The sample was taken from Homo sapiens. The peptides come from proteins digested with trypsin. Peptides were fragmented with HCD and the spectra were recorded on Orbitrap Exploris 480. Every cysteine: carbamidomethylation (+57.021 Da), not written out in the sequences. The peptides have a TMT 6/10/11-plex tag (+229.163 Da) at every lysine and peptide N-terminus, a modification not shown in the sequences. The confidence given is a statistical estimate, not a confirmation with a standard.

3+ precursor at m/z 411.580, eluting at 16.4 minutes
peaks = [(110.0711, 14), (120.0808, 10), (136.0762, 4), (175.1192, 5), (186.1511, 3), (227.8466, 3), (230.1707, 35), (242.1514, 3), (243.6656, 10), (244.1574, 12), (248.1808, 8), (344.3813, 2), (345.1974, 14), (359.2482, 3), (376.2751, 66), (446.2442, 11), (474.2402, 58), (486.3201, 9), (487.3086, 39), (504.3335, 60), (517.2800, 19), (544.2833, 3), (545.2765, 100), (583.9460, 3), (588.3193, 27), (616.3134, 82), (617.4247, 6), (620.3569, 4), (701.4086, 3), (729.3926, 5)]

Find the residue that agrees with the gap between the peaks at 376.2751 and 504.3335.
Here the gap is 128.0584, a match for glutamine (Q) with its residue mass of 128.0586.

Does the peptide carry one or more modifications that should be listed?
No, none.

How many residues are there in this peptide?
Its length is 7 residues.

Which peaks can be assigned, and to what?
ion	m/z
y1 +K	376.2751
y2 +Q	504.3335
b1 +D	345.1974
b2 +E	474.2402
b3 +A	545.2765
b4 +A	616.3134
b5 +L	729.3926
y1-NH3	359.2482
y2-H2O	486.3201
y2-NH3	487.3086
y2-NH3++	244.1574
a2	446.2442
a3	517.2800
a4	588.3193
internal-LQ	242.1514
cleaved tag	230.1707

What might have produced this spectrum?
1. DEAALQK 99%

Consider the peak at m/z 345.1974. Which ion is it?
The ion b1 gives the peak at m/z 345.1974; it corresponds to the first residue (D), charge 1+.

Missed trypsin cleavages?
No missed sites.

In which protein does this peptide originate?
Follistatin-related protein 5 (FSTL5, Q8N475), residues 622 to 628.

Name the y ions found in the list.
y1 and y2.